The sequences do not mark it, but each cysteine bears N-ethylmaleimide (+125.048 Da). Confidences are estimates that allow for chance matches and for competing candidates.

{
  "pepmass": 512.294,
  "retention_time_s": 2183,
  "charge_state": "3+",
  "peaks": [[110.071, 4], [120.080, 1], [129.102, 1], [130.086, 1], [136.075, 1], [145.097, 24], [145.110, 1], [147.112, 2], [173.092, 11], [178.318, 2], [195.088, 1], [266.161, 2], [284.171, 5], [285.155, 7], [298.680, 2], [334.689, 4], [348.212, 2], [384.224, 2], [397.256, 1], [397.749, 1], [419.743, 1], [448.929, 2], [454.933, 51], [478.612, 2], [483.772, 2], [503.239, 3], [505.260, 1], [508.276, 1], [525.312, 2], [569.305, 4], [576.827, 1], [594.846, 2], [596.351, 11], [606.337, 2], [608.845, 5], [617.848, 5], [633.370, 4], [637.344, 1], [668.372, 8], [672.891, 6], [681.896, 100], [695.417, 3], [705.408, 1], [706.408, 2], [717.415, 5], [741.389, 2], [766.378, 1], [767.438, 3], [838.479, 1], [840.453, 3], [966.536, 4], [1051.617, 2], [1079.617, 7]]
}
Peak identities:
ion	m/z
y1 +K	147.11
y2 +H	284.17
y3 +I	397.26
y4 +Q	525.31
y5 +A	596.35
y5^2	298.68
y6 +V	695.42
y6^2	348.21
y7^2 +V	397.75
y10^2 +RSD	576.83
y11^2 +I	633.37
y12^2 +P	681.90
y12^3	454.93
y13^2 +A	717.42
y13^3	478.61
b2 +TA	173.09
b7	741.39
b8 +V	840.45
y1-H2O	129.10
y1-NH3	130.09
y2-H2O	266.16
y12-H2O^2	672.89
b12-NH3^2	617.85
a2	145.10
int. PIRSD	569.31
int. PIRSDV	668.37
immonium H	110.07
Best hit: TAPIRSDVVAQIHK
Confidence in the match: 99%
Modified residues: none
Formula: C67H115N21O20
Explained intensity: 81%
Bond coverage: 11 of 13

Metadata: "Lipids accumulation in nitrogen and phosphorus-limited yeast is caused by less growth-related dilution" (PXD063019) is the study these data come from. Species in the dataset: Yarrowia lipolytica and Rhodotorula toruloides. Sample conditions: strain: IFO0880; material: cells; method: label-free data-dependent acquisition, Orbitrap Fusion Lumos. The proteins underwent trypsin digestion. Fragmentation mode: HCD.